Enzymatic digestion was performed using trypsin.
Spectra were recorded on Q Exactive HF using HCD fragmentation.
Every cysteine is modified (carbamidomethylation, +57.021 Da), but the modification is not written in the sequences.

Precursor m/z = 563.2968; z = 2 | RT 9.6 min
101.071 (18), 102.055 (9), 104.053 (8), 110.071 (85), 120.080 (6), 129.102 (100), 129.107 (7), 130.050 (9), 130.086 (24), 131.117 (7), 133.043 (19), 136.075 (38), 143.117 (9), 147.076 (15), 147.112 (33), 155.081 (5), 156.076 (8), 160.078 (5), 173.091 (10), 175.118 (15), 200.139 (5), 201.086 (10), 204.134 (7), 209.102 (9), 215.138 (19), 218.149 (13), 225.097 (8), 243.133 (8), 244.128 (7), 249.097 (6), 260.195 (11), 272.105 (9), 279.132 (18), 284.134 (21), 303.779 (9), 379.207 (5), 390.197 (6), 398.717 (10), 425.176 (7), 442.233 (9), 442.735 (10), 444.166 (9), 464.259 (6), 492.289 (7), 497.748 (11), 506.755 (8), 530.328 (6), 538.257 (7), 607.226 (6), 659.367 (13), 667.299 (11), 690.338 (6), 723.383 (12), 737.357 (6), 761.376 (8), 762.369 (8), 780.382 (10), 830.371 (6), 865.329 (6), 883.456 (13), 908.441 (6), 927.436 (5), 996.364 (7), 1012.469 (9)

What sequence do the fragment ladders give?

The 2+ precursor ion, m/z 563.2968, has neutral mass 1124.579 Da.

y series, read from the C-terminus, beginning at water plus a proton (19.018):
y1 147.112: +128.094 = K
y2 218.149: +71.037 = A
y 530.328: +312.179 = an unread stretch
y 659.367: +129.039 = E
y 883.456: +224.089 = a gap consistent with H + S
From the final y ion to the full peptide (MH+): 242.13 = a gap consistent with E + L/I, or K + N

In the b series, reading runs from the N-terminus and begins at a proton (1.007):
b2 243.133: +242.126 = a gap consistent with E + L/I, or K + N
b 667.299: +424.166 = an unread stretch
b 780.382: +113.083 = L/I
b 908.441: +128.059 = Q
MH+ - H2O - last b ion: 199.13 = a gap consistent with A + K

b 667.299 plus y 530.328 differs from the neutral mass plus two protons by 71.03 = A

These steps get as far as <242.126><224.089>EALQAK, leaving the gaps open. Leu and Ile weigh the same, so both are written L.

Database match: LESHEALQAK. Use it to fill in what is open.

The gap of 242.126 is LE, calculated 242.127.
The gap of 224.089 is SH, calculated 224.091.
Whole peptide: calculated 1124.583 Da, measured 1124.579.

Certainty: 99%
Ion assignments: 101.071 is imm(Q), 102.055 is imm(E), 110.071 is imm(H), 129.102 is y1-H2O, 130.086 is y1-NH3, 147.112 is y1, 200.139 is y2-H2O, 215.138 is a2, 218.149 is y2, 243.133 is b2, 398.717 is y7++, 425.176 is int SHEA, 442.233 is y8++, 497.748 is y9-H2O++, 506.755 is y9++, 530.328 is y5, 659.367 is y6, 667.299 is b6, 762.369 is b7-H2O, 780.382 is b7, 883.456 is y8, 908.441 is b8